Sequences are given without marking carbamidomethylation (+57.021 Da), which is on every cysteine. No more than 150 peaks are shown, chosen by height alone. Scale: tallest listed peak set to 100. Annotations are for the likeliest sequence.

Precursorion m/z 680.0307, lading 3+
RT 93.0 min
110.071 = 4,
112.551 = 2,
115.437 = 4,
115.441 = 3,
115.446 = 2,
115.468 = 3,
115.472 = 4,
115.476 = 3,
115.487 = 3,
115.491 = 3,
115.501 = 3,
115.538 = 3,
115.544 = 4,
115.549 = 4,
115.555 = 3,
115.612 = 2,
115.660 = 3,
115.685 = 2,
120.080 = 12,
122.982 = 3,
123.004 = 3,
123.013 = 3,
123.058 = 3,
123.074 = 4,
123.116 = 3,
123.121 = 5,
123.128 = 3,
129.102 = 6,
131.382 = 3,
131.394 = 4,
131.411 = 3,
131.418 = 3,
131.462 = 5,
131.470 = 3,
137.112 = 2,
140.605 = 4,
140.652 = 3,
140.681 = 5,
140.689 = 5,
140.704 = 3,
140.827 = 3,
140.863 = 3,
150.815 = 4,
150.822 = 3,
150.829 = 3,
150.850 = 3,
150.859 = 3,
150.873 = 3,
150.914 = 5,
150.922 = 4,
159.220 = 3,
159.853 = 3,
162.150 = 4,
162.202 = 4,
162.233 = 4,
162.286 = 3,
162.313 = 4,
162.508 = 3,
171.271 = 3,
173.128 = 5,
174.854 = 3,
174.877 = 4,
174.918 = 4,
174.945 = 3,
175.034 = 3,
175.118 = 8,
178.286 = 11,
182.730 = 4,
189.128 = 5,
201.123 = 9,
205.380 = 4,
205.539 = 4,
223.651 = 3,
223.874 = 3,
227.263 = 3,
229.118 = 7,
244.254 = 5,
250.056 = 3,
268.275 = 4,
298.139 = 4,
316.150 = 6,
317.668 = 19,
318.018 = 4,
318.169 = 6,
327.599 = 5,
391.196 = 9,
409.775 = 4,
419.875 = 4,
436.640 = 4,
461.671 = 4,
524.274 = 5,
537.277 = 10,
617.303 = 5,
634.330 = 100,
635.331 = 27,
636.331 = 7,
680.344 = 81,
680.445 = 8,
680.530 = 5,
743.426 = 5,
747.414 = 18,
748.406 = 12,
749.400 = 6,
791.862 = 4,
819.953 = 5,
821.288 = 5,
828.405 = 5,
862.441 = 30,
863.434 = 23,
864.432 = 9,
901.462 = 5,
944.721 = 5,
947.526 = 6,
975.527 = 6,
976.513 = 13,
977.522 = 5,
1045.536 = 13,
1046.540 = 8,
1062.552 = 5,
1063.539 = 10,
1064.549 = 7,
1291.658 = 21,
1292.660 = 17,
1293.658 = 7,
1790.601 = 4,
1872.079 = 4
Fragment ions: y1 +R (175.118); y4 +SQF (537.277); y5 +P (634.330); y5(2+) (317.668); y6 +I (747.414); y7 +D (862.441); y8 +L (975.527); y9 +S (1062.552); b3 +KFD (391.196); b6 +PFL (748.406); b8 +DL (976.513); b9 +S (1063.539); b11 +LD (1291.658); b5-H2O (617.303); b9-H2O (1045.536); internal-LS-CO (173.128); internal-LS (201.123); internal-LD (229.118); internal-DLS-H2O (298.139); internal-DLS (316.150); imm F (120.080); y5(2+) 13C (318.169); y5 13C (635.331); y5 13C2 (636.331); b8 13C (977.522); b9-H2O 13C (1046.540); b9 13C (1064.549); b11 13C (1292.660); b11 13C2 (1293.658)
Sequences that fit:
#1 KFDPFLDLSLDIPSQFR (0.90)
Precursor error: +6.4 ppm
Share of listed intensity explained: 46%
Bond coverage: 9 of 16
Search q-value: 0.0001
Source protein: Ubiquitin carboxyl-terminal hydrolase 3 (USP3, Q9Y6I4)
Species: Homo sapiens
Neutral mass: 2037.070 Da
Order taken from the database: K1-D3, P4-L6, D7-L8, S14-F16

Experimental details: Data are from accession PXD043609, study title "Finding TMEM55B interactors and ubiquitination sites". The sample material stems from Homo sapiens. Experimental condition: strain: U2OS; material: cells; genotype: overexpression of TMEM55B-GFP; extract: GFP immunoprecipitation, gel bands. Enzymatic digestion was performed using trypsin. Measured on Orbitrap Fusion Lumos (HCD).